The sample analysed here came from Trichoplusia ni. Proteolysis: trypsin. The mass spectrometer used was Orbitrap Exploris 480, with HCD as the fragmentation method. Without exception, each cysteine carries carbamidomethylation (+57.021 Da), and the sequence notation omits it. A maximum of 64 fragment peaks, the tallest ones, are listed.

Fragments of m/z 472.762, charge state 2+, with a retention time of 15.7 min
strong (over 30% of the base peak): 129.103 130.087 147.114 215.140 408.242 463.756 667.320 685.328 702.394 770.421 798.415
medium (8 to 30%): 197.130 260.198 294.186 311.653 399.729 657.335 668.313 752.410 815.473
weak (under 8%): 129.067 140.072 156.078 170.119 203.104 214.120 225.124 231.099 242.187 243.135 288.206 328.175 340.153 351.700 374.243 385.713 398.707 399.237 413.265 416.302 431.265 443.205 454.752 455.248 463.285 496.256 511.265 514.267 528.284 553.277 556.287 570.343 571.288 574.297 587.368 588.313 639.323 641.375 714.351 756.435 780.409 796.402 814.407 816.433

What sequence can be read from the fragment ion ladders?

Precursor: m/z 472.762; charge: 2+; neutral mass: 943.509 Da.

From the C-terminus, the y series, with water plus one proton (19.018) as its origin:
y1 147.114: +128.096 = K
y2 260.198: +113.084 = L/I
y3 374.243: +114.045 = N
y4 431.265: +57.022 = G
y5 587.368: +156.103 = R
y6 702.394: +115.026 = D
y7 815.473: +113.079 = L/I
The whole peptide (MH+) lies 129.04 above the last y ion, matching E

The b-ion series, read from the N-terminus, with a start of 1.007 (one proton):
b2 243.135: +242.128 = a gap (could be E + L/I, or K + N, in either order)
b4 514.267: +271.132 = a gap (could be D + R, in either order)
b5 571.288: +57.021 = G
b6 685.328: +114.040 = N
b7 798.415: +113.087 = L/I
From the final b ion to the full peptide (MH+, water subtracted): 128.09 = K

The peptide matched here is EIDRGNIK; its mass is calculated as 943.509 Da. Note that the steps do not separate L from I.

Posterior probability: 99%
Identified fragments: y1 = 147.114, y2 = 260.198, y3 = 374.243, y4 = 431.265, y5 = 587.368, y5^2 = 294.186, y6 = 702.394, y6^2 = 351.700, y7 = 815.473, y7^2 = 408.242, b2 = 243.135, b4 = 514.267, b5 = 571.288, b6 = 685.328, b7 = 798.415, y1-18 = 129.103, y1-17 = 130.087, y2-18 = 242.187, y5-17 = 570.343, y7-18^2 = 399.237, y7-17^2 = 399.729, b2-18 = 225.124, b3-18 = 340.153, b4-18 = 496.256, b5-18 = 553.277, b6-18 = 667.320, b7-18 = 780.409, a2 = 215.140, a6 = 657.335, a7 = 770.421, precursor-18^2 = 463.756, RGN internal = 328.175, DRGN internal = 443.205